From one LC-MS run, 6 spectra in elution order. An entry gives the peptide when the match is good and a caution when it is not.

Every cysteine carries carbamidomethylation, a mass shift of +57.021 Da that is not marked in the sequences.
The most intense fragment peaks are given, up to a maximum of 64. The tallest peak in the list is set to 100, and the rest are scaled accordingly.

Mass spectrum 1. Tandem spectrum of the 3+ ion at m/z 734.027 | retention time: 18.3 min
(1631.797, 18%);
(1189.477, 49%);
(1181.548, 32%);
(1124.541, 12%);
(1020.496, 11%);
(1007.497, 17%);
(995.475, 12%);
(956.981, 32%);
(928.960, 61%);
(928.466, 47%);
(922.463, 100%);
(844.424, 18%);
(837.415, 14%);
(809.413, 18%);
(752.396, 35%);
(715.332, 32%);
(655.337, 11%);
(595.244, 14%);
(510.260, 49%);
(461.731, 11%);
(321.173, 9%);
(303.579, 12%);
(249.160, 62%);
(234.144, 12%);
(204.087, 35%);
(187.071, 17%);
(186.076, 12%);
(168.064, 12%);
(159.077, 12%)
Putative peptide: not identified
Measured neutral mass: 2199.059 Da

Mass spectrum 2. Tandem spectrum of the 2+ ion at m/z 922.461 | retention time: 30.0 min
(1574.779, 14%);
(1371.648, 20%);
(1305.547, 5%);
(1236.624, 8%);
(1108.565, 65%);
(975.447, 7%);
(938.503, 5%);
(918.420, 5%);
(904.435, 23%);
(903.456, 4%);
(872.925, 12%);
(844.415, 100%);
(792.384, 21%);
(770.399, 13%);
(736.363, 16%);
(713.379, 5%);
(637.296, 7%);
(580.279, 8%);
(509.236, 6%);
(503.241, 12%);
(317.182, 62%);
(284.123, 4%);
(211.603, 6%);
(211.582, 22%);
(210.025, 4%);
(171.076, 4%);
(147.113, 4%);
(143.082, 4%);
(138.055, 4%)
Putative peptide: unidentified
Measured neutral mass: 1842.907 Da

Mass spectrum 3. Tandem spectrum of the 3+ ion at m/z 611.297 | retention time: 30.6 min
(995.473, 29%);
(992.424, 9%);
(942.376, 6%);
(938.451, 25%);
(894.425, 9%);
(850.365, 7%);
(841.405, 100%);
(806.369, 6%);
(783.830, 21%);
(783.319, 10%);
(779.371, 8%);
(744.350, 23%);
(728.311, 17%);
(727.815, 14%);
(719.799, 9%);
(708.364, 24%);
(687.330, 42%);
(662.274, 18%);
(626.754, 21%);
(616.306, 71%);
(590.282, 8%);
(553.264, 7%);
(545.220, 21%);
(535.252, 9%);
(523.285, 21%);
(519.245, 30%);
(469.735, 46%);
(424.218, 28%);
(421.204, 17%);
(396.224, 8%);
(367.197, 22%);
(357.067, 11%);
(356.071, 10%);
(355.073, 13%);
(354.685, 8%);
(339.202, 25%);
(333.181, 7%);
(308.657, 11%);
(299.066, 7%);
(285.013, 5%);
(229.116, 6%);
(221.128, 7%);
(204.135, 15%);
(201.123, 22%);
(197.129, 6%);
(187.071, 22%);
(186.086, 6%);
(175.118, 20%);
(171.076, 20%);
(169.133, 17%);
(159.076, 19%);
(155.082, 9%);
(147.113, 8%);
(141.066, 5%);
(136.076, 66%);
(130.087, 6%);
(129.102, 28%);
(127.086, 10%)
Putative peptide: TGGTTTDLFQCSKCKK
Confidence: 0.35
Measured neutral mass: 1830.869 Da
Peak annotations: 129.102 (y1-H2O); 130.087 (y1-NH3); 141.066 (b2-H2O); 147.113 (y1); 159.076 (b2); 469.735 (y7 2+); 519.245 (b6); 894.425 (b9); 938.451 (y7)

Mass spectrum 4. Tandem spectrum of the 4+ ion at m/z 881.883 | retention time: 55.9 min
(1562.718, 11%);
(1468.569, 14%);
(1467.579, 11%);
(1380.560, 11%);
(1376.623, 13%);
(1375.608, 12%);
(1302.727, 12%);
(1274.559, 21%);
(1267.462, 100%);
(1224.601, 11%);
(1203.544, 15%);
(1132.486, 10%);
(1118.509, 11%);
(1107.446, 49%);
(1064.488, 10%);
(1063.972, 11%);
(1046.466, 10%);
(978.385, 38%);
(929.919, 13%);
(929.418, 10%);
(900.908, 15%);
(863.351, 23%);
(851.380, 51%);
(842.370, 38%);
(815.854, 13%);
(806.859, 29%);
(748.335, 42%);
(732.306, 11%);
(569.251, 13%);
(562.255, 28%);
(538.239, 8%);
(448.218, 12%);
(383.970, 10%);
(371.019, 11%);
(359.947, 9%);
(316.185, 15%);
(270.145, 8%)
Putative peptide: unknown
Measured neutral mass: 3523.503 Da

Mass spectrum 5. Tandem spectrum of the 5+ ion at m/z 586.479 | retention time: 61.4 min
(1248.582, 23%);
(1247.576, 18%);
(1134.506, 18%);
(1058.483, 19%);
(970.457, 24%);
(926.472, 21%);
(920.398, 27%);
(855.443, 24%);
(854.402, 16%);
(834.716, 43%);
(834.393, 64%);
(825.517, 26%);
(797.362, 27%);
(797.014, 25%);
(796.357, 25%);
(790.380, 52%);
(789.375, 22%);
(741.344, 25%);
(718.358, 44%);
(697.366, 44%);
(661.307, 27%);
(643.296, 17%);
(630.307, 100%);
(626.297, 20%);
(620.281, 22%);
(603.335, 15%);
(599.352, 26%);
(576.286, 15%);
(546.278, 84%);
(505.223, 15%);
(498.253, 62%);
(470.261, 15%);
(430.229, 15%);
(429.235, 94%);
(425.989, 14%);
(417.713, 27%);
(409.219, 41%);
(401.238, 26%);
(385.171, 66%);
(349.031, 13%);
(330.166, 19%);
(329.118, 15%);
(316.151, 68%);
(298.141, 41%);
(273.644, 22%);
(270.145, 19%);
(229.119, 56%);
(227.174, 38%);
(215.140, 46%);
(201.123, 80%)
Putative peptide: IDSLLENDRQQTHMLDVMQDHFSR
Confidence: 0.90
Protein match: Clusterin (CLU, P10909)
Measured neutral mass: 2927.359 Da
Peak annotations: 201.123 (a2); 229.119 (b2); 273.644 (y4 2+); 298.141 (b3-H2O); 316.151 (b3); 401.238 (a4); 409.219 (y3); 429.235 (b4); 470.261 (int. LLEN); 546.278 (y4); 643.296 (y5-H2O); 661.307 (y5); 789.375 (y6); 796.357 (y19 3+); 920.398 (y7); 1134.506 (y9); 1247.576 (y10); 1248.582 (y10 M+1)

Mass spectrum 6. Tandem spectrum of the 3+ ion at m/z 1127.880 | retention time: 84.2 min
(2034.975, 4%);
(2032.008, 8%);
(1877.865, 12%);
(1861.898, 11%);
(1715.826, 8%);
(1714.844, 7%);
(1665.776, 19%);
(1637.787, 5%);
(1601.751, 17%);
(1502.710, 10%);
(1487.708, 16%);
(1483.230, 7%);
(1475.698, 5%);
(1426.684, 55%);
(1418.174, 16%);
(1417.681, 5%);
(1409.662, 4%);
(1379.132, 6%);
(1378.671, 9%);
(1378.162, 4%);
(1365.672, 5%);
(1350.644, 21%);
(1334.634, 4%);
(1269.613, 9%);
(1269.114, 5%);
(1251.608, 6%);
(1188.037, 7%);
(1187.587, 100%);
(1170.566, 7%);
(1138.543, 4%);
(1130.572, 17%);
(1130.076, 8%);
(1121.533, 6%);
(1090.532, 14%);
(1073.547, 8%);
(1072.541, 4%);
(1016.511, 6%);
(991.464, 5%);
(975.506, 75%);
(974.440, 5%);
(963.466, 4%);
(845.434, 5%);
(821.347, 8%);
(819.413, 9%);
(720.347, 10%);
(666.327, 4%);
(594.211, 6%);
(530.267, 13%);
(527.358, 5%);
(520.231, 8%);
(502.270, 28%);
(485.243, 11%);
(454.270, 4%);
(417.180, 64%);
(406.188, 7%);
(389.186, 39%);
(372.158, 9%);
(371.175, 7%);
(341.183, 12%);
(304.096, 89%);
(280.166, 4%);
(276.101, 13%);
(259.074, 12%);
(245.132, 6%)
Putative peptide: unidentified
Measured neutral mass: 3380.618 Da

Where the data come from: The origin of the sample is Homo sapiens. Human aortic valve leaflets from heart transplant donors (controls) and from patients with calcific aortic valve disease, the latter split into noncalcified and calcified regions, were profiled by extracellular matrix proteomics to study hyalectan remodelling. This dataset holds the guanidine hydrochloride (core matrisome) extracts. The sample: material: aortic valve leaflet; extract: 4 M guanidine hydrochloride extract (core matrisome), deglycosylated. Enzymatic digestion was performed using trypsin. Spectra were recorded on Q Exactive HF using HCD fragmentation.